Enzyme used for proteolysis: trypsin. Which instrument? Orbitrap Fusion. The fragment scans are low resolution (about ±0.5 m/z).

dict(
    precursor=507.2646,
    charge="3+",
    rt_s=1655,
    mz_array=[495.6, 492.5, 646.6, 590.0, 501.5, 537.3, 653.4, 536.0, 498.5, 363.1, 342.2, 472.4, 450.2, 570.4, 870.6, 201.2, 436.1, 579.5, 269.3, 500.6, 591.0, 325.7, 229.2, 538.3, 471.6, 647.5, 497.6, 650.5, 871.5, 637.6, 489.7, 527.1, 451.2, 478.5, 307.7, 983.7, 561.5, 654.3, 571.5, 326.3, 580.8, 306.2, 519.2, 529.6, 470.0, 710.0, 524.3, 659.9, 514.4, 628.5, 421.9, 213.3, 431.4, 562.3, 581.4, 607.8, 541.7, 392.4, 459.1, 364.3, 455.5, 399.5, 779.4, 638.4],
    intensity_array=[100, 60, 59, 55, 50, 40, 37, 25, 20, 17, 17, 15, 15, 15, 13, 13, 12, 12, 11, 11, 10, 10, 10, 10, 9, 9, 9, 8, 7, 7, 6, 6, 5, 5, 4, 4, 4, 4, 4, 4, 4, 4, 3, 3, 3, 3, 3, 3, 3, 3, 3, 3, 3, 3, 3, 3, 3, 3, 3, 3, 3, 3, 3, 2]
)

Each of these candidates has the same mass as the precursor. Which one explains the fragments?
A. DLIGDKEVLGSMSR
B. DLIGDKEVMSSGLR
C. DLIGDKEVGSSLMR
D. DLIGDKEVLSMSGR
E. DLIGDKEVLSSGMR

Candidate E. The matched b and y ions number 15 for A, 13 for B, 13 for C, 17 for D and 21 for E.

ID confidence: 99%
Peak assignments:
306.2 y2
363.1 y3
450.2 y4
537.3 y5
269.3 y5++
650.5 y6
325.7 y6++
561.5 y10++
590.0 y11++
646.6 y12++
229.2 b2
342.2 b3
514.4 b5
870.6 b8
436.1 b8++
492.5 b9++
536.0 b10++
579.5 b11++
607.8 b12++
570.4 b11-H2O++
201.2 a2
501.5 parent-H2O+++
364.3 y3 iso1
451.2 y4 iso1
538.3 y5 iso1
871.5 b8 iso1